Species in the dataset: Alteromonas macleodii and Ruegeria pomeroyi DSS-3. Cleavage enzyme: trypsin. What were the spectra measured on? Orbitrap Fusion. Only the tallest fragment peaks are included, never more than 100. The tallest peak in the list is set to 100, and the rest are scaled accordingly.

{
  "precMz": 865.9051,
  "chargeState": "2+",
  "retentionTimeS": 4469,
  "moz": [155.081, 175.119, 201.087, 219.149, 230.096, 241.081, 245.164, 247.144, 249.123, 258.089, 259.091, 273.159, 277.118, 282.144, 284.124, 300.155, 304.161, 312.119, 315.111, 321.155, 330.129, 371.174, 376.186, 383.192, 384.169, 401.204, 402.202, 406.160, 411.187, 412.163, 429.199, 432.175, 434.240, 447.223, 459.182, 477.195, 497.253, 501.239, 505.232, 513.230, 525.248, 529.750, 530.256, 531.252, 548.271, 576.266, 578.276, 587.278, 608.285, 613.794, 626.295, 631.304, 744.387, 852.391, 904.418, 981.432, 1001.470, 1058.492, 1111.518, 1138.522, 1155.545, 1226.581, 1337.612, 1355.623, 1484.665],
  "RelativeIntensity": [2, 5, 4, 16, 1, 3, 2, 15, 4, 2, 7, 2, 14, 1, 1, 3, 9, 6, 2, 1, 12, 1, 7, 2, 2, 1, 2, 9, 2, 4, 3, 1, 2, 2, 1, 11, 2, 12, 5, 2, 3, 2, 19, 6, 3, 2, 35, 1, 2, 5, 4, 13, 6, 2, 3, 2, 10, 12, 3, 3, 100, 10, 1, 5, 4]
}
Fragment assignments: y10 at 1155.545; y10^2+ at 578.276; y4 at 530.256; a2 at 219.149; b2 at 247.144; int. FE at 277.118; y5 at 631.304; int. EEA at 330.129; y9 at 1058.492; y8^2+ at 501.239; int. FEEA at 477.195; y11 at 1226.581; y8 at 1001.470; int. FEE at 406.160; y2 at 304.161; b3 at 376.186; int. EE at 259.091; int. EEA-H2O at 312.119; y6 at 744.387; y11^2+ at 613.794; y12 at 1355.623; b4 at 505.232; y1 at 175.119; y13 at 1484.665; int. FE-CO at 249.123; int. PGPC[Carbamidomethyl]IT at 626.295; int. PGPC[Carbamidomethyl] at 412.163; int. EA at 201.087; a5 at 548.271; int. PGPC[Carbamidomethyl]I at 525.248; y10-NH3 at 1138.522; y7 at 904.418; int. EE-H2O at 241.081; int. PG at 155.081; y9^2+ at 529.750; int. PC[Carbamidomethyl] at 258.089; b5 at 576.266; int. GPC[Carbamidomethyl] at 315.111; y4-NH3 at 513.230; int. PC[Carbamidomethyl]I at 371.174; y12-H2O at 1337.612; int. PC[Carbamidomethyl]-CO at 230.096
Sequence: VFEEAPGPC[Carbamidomethyl]ITPEER
Match confidence: 99%
Next best: n/a
Formula: C75H115N19O26S | Calculated monoisotopic mass: 1729.7981 Da | Intensity explained: 90% | Bond coverage: 12 of 14 | Protein match: Biotin carboxylase (accC, Q5LUP3) | Position in protein: 238-252 | Organism: Ruegeria pomeroyi | Neutral mass: 1729.796 Da